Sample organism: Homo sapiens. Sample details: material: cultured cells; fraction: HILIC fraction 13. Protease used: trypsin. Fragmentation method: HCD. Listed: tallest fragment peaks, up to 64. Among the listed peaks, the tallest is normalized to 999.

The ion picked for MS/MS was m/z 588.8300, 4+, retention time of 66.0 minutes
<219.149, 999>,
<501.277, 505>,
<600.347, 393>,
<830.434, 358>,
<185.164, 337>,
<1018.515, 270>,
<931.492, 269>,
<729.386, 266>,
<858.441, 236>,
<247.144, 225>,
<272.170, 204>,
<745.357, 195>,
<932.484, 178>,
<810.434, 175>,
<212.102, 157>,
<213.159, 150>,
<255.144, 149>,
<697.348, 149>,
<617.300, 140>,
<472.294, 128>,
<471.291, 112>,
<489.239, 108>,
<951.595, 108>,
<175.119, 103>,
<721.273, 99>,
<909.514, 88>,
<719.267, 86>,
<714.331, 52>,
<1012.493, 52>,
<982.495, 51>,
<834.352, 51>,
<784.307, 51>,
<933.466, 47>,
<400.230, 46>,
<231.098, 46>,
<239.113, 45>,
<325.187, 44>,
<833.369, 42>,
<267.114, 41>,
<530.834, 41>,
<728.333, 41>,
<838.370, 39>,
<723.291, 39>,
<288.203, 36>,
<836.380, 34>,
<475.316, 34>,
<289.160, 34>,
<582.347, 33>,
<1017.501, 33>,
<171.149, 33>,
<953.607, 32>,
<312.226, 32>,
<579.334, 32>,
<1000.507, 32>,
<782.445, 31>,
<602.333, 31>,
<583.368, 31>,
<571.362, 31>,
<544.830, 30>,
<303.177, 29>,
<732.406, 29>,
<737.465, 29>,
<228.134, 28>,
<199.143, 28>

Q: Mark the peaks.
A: 175.119 -> y1, 272.170 -> y2, 400.230 -> y3, 501.277 -> y4, 600.347 -> y5, 729.386 -> y6, 830.434 -> y7, 1018.515 -> y9, 247.144 -> b2, 255.144 -> y2-NH3, 1000.507 -> y9-H2O, 471.291 -> b4-NH3, 219.149 -> a2, 185.164 -> internal VI-CO, 213.159 -> internal VI, 231.098 -> internal TE, 239.113 -> internal TH

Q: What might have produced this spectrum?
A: FVIKRPELLTHSTTEVTQPR
Match probability: 0.99
Next best: none close